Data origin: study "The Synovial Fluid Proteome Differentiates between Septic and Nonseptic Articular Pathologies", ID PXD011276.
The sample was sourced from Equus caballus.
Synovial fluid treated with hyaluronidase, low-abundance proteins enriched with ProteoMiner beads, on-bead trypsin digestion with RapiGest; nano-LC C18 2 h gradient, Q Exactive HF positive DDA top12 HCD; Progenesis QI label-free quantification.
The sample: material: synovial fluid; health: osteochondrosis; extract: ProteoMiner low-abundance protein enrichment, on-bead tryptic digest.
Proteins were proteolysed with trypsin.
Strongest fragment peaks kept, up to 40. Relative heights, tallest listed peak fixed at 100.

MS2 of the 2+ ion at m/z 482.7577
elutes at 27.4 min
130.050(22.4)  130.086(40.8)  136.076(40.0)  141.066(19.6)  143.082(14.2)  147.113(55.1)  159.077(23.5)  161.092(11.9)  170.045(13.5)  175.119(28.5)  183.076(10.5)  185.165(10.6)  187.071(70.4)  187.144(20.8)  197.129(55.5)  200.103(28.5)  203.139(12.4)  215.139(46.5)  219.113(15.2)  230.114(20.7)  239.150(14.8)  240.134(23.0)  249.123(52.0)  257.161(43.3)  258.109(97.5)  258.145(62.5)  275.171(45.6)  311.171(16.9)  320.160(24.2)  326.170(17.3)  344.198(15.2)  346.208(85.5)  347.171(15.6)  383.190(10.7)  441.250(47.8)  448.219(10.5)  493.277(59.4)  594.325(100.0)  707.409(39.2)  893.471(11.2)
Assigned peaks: 147.11 -> y1 +K, 275.17 -> y2 +Q, 346.21 -> y3 +A, 493.28 -> y4 +F, 594.33 -> y5 +T, 707.41 -> y6 +I, 893.47 -> y8 +GE, 258.11 -> b3 +AGE, 130.09 -> y1-NH3, 257.16 -> y2-H2O, 258.15 -> y2-NH3, 230.11 -> a3, 159.08 -> internal GE-CO, 187.07 -> internal GE, 187.14 -> internal IT-CO, 197.13 -> internal IT-H2O, 200.10 -> internal AQ, 215.14 -> internal IT, 219.11 -> internal FA, 249.12 -> internal TF, 320.16 -> internal TFA, 347.17 -> internal FAQ, 448.22 -> internal TFAQ
Rank 1: AGEITFAQK (0.99)
Modified residues: none
Elemental formula: C43H69N11O14
Calculated monoisotopic mass: 963.5025 Da
Cleavages seen: 7 of 8
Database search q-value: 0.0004
Species: Equus caballus